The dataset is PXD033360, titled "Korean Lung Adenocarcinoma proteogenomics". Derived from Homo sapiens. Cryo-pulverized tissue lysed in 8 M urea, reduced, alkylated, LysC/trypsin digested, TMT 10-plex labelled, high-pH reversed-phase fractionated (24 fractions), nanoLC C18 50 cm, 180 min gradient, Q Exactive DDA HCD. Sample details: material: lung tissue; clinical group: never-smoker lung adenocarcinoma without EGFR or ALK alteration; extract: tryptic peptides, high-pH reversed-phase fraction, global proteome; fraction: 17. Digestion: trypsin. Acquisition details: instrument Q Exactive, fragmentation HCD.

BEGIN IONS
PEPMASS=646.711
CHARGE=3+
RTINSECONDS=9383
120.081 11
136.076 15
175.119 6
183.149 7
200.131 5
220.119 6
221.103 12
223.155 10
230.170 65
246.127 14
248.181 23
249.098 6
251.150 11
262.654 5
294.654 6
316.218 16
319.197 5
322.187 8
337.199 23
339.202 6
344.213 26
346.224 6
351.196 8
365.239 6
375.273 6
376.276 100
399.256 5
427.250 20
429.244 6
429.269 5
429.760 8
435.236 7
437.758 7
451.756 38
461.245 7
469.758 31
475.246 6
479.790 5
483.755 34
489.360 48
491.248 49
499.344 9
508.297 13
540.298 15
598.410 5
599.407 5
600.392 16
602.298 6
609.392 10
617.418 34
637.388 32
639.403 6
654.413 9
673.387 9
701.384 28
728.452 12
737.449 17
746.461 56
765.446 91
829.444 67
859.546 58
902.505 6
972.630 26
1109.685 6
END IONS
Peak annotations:
y(1) +K[TMT6plex]	376.276
y(2) +I	489.360
y(3) +Q	617.418
y(4) +E	746.461
y(5) +L	859.546
y(6) +L	972.630
y(7) +H	1109.685
b(1) +[TMT6plex]-N	344.213
b(2) +M[Oxidation]	491.248
b(4) +PL	701.384
b(5) +Q	829.444
b(6)^2+ +H	483.755
b(7)^2+ +L	540.298
y(3)-H2O	599.407
y(3)-NH3	600.392
y(4)-H2O	728.452
b(2)-CH4SO	427.250
b(4)-CH4SO	637.388
b(5)-CH4SO	765.446
b(6)-CH4SO	902.505
b(6)-NH3^2+	475.246
a(1)	316.218
a(4)	673.387
HL-CO internal	223.155
HL internal	251.150
PLQ internal	339.202
tag ion	230.170
Interpretation: [TMT6plex]-NM[Oxidation]PLQHLLEQIK[TMT6plex]
Confidence: very high
Mods: a TMT 6/10/11-plex tag on the N-terminus, oxidation on M2 and a TMT 6/10/11-plex tag on K12
Chemical formula: C81[13C]8H150N20[15N]2O23S
Share of listed intensity explained: 69%
Bonds covered: 10 of 11
Neutral mass: 1937.111 Da
Residues the ladder does not order: P3-L4